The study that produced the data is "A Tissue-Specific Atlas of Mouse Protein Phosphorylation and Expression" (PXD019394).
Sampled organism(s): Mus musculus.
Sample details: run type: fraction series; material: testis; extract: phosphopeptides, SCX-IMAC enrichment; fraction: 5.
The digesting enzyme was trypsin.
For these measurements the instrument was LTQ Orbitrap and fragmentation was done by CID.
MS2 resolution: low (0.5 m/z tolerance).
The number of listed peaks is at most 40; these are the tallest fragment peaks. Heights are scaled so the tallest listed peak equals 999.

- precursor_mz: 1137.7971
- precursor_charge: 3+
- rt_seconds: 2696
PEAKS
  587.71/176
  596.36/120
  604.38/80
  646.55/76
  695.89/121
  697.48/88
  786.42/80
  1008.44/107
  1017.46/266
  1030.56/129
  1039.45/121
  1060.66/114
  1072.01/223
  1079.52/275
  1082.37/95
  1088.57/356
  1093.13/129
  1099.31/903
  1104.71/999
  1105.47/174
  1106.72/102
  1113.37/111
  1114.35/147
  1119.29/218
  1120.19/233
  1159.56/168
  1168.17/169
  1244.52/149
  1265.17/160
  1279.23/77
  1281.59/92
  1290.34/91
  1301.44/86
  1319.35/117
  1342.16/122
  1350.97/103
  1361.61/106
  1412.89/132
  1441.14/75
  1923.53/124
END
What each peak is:
y5: 596.36
y6: 697.48
y10: 1039.45
y13++: 695.89
y18++: 1017.46
y21++: 1168.17
y23++: 1290.34
y25++: 1412.89
y26++: 1441.14
y18-H2O++: 1008.44
y21-H3PO4++: 1119.29
y23-H2O++: 1281.59
b13-NH3: 1361.61
parent-H3PO4+++: 1104.71
First choice: LSENSGDENMSDVTFDS[+79.9663]LPSS[+79.9663]PSSATPHSQK [0.40] or LSENSGDENMSDVT[+79.9663]FDSLPSS[+79.9663]PSSATPHSQK [0.15] or LSENSGDENMSDVTFDS[+79.9663]LPS[+79.9663]SPSSATPHSQK [0.10] or none of these [0.35]